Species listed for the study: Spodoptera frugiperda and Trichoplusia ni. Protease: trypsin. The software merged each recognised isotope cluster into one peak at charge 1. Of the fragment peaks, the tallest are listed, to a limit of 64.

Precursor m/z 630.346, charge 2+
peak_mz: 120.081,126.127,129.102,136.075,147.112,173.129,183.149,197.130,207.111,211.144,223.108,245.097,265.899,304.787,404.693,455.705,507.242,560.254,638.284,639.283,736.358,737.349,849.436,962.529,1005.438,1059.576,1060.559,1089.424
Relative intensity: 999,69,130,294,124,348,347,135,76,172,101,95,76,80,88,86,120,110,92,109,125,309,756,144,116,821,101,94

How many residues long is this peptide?
Length: 11 residues.

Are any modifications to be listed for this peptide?
The answer is yes: carbamidomethylation on C7.

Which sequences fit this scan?
SLPILQC[+57.0215]MGIK
Conf.: 0.99
Runners-up: none found

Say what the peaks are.
129.102 = y1-H2O, 147.112 = y1, 173.129 = a2, 736.358 = y6, 849.436 = y7, 962.529 = y8, 1059.576 = y9

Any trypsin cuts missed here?
None present.

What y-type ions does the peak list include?
y1, y6, y7, y8 and y9.

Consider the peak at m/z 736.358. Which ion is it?
The ion at m/z 736.358 is y6, corresponding to the last 6 residues (QCMGIK), charge 1+.